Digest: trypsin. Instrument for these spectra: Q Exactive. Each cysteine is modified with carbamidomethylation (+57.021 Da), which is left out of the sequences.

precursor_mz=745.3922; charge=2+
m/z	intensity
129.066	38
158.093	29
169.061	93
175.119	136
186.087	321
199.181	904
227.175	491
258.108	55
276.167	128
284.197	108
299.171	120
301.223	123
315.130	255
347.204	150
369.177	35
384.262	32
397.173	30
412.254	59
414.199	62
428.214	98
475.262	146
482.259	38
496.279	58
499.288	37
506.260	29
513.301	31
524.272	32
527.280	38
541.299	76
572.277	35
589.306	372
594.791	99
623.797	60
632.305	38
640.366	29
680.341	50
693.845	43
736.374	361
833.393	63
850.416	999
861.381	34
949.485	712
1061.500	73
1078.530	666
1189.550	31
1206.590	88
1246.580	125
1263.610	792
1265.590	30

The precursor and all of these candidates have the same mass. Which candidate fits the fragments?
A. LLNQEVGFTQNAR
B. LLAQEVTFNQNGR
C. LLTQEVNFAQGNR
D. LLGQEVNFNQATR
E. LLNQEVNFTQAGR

LLGQEVNFNQATR, labeled D.

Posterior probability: 99%
Peak annotations:
  158.093 y1-NH3
  175.119 y1
  186.087 internal-GQ
  199.181 a2
  227.175 b2
  258.108 internal-QE
  276.167 y2
  284.197 b3
  299.171 internal-LGQ
  315.130 internal-GQE
  347.204 y3
  384.262 a4
  412.254 b4
  414.199 internal-GQEV
  428.214 internal-LGQE
  475.262 y4
  513.301 a5
  524.272 b5-NH3
  541.299 b5
  572.277 y5-NH3
  589.306 y5
  594.791 y10-H2O 2+
  623.797 y11-NH3 2+
  632.305 y11 2+
  640.366 b6
  680.341 y12-NH3 2+
  736.374 y6
  833.393 y7-NH3
  850.416 y7
  949.485 y8
  1061.500 y9-NH3
  1078.530 y9
  1189.550 y10-NH3
  1206.590 y10
  1246.580 y11-NH3
  1263.610 y11